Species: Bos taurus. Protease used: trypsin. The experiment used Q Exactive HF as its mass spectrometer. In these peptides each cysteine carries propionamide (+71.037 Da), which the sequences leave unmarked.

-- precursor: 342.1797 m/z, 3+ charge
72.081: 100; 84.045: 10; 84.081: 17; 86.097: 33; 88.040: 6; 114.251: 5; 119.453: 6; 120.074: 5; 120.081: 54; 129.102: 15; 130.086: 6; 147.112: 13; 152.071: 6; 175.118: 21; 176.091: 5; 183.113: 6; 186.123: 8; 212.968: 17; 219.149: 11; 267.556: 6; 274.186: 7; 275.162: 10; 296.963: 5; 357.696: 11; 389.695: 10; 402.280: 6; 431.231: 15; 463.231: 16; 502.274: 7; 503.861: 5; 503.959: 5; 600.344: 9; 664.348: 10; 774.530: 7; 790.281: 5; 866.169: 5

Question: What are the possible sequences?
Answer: VFNDM(ox)KVR
P(correct): 0.99

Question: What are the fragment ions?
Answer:
  175.118 y1 +R
  274.186 y2 +V
  402.280 y3 +K
  275.162 y4^2 +M(ox)
  664.348 y5 +D
  389.695 y6^2 +N
  463.231 y7^2 +F
  600.344 y5-CH4SO
  357.696 y6-CH4SO^2
  431.231 y7-CH4SO^2
  219.149 a2
  72.081 imm V
  84.081 imm K-NH3
  88.040 imm D
  120.081 imm F